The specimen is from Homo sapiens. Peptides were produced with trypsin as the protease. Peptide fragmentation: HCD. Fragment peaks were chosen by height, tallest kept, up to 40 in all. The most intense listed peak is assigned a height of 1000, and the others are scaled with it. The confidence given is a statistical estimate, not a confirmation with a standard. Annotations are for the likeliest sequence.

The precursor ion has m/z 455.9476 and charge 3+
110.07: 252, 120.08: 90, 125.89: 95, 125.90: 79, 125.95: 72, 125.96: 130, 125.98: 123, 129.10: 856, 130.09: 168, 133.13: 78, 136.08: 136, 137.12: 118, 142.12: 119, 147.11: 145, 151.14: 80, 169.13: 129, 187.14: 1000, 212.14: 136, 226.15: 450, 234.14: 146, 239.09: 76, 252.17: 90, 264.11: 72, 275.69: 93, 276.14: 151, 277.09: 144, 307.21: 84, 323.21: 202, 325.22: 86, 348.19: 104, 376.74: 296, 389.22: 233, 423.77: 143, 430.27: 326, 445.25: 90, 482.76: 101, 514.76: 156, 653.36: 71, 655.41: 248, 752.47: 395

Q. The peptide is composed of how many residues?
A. Length: 12 residues.

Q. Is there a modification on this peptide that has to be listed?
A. Yes, it carries oxidation on M1.

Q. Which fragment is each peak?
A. 147.11 (y1 +K), 234.14 (y2 +S), 430.27 (y4 +PV), 655.41 (y6 +PK), 752.47 (y7 +P), 376.74 (y7²⁺), 276.14 (b2 +M(+15.99)K), 389.22 (b3 +L), 129.10 (y1-H2O), 130.09 (y1-NH3), 212.14 (b2-CH4SO), 325.22 (b3-CH4SO), 323.21 (internal PKP)

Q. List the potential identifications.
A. M(+15.99)KLPKPPKPVSK
Confidence in the match: 0.99